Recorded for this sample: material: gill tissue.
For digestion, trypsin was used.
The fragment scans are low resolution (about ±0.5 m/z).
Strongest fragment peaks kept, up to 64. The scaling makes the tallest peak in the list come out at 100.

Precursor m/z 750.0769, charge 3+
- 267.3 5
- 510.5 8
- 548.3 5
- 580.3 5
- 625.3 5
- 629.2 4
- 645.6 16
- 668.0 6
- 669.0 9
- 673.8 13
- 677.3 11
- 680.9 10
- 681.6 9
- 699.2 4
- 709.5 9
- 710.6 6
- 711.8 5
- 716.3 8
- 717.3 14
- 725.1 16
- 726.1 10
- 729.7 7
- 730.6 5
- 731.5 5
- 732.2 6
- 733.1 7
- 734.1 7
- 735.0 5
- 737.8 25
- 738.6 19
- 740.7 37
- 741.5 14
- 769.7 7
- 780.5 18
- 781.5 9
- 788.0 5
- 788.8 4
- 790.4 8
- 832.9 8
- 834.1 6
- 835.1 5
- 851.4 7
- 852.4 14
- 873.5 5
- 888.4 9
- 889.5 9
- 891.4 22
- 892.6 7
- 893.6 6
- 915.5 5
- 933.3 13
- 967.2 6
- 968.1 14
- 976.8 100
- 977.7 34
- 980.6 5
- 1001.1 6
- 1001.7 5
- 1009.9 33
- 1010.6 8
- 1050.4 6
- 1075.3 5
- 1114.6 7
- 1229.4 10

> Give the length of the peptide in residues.
20 residues.

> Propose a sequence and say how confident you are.
VMDSLKVDLIDKTLEQTTAK (confident)

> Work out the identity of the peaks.
510.5 y9++, 548.3 y5+, 677.3 y6+, 680.9 y12++, 717.3 y19+++, 788.0 y14++, 790.4 y7+, 852.4 y15++, 888.4 b8+, 891.4 y8+, 892.6 y8+ isotope, 1009.9 y18++, 1114.6 b10+, 1229.4 b11+

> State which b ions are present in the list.
b8, b10 and b11.

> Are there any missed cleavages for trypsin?
Missed cleavage count: 2; located after K6 and K12.